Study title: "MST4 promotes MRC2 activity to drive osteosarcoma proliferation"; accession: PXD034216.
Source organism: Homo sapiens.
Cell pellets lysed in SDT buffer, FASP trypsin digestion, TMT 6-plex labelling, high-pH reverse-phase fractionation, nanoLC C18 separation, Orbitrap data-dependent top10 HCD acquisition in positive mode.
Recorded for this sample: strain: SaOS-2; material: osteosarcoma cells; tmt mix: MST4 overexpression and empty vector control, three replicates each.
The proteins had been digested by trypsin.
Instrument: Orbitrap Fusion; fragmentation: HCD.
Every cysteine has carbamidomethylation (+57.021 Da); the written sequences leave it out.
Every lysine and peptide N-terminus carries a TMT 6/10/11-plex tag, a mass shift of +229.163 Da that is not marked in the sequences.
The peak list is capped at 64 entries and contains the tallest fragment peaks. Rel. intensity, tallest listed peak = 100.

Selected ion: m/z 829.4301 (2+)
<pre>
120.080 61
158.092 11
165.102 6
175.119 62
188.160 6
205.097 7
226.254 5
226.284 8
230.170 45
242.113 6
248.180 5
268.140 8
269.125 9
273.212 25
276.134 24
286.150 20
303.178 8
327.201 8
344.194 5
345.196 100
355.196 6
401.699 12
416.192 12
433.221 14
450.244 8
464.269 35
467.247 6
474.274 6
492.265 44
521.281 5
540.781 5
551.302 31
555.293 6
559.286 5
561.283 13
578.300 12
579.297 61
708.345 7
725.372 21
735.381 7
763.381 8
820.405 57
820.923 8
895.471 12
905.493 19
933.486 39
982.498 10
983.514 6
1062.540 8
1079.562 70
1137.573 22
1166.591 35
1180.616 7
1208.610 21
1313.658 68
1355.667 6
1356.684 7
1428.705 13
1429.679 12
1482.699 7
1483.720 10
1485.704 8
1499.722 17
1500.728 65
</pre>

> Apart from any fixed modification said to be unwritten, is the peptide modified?
No, none to report.

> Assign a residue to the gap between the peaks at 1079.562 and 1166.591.
That is a gap of 87.029, so it matches serine (S) (residue mass 87.032).

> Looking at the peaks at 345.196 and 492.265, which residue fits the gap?
The step is 147.069; phenylalanine (F) has residue mass 147.068 and matches it.

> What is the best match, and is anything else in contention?
DFSPSGIFGAFQR
Confidence: firm, 99%

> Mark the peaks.
175.119 [y1] | 303.178 [y2] | 450.244 [y3] | 521.281 [y4] | 578.300 [y5] | 725.372 [y6] | 895.471 [y8] | 982.498 [y9] | 1079.562 [y10] | 1166.591 [y11] | 1313.658 [y12] | 345.196 [b1] | 492.265 [b2] | 579.297 [b3] | 763.381 [b5] | 820.405 [b6] | 933.486 [b7] | 1137.573 [b9] | 1208.610 [b10] | 1355.667 [b11] | 158.092 [y1-NH3] | 286.150 [y2-NH3] | 433.221 [y3-NH3] | 708.345 [y6-NH3] | 561.283 [b3-H2O] | 1062.540 [b8-H2O] | 464.269 [a2] | 551.302 [a3] | 735.381 [a5] | 905.493 [a7] | 1180.616 [a10] | 820.923 [precursor-NH3^2] | 205.097 [internal-FG] | 242.113 [internal-PSG] | 276.134 [internal-FQ] | 355.196 [internal-PSGI] | 559.286 [internal-PSGIFG] | 120.080 [imm. F] | 230.170 [tag ion]

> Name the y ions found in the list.
y1, y2, y3, y4, y5, y6, y8, y9, y10, y11 and y12.

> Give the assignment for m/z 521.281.
The signal at m/z 521.281 corresponds to y4, namely the last 4 residues (AFQR), charge 1+.

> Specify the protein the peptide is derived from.
ATP synthase F(0) complex subunit f, mitochondrial (ATP5MF, P56134), residues 34 to 46.